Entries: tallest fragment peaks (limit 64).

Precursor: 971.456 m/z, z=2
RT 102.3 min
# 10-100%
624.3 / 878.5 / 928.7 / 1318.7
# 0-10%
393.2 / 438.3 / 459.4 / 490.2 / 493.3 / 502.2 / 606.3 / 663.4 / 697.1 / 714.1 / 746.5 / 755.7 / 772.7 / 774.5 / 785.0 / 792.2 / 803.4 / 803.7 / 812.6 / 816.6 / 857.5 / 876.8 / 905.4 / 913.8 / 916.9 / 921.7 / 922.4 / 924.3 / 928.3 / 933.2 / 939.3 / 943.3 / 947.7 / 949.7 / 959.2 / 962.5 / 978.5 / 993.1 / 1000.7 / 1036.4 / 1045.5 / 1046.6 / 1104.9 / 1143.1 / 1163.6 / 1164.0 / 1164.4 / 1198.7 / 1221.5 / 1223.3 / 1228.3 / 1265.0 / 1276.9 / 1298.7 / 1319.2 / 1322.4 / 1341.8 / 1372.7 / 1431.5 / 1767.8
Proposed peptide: DAPNLLPGADWGDTC[+57.0215]IAR
Certainty: 99%
Formula: C83H128N24O28S | Bonds covered: 7 of 17 | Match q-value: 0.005 | Measured neutral mass: 1940.897 Da
Peak identities:
  493.3 b5-H2O
  502.2 y4-NH3
  606.3 b6-H2O
  624.3 b6
  774.5 y7-H2O
  792.2 y7
  878.5 y16(2+)
  962.5 prec-H2O(2+)
  978.5 y8
  1221.5 y11
  1318.7 y12
  1431.5 y13
  1767.8 b17

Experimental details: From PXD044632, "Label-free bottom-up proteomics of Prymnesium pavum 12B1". Sample origin: Prymnesium parvum. Conditions of this sample: strain: 12B1; material: lyophilized cell pellet; extract: tryptic peptides (urea/SDS lysate). Proteolysis: trypsin. The instrument was Orbitrap Fusion, and the fragmentation method was CID. Fragments were measured at unit resolution, so match them within 0.5 m/z.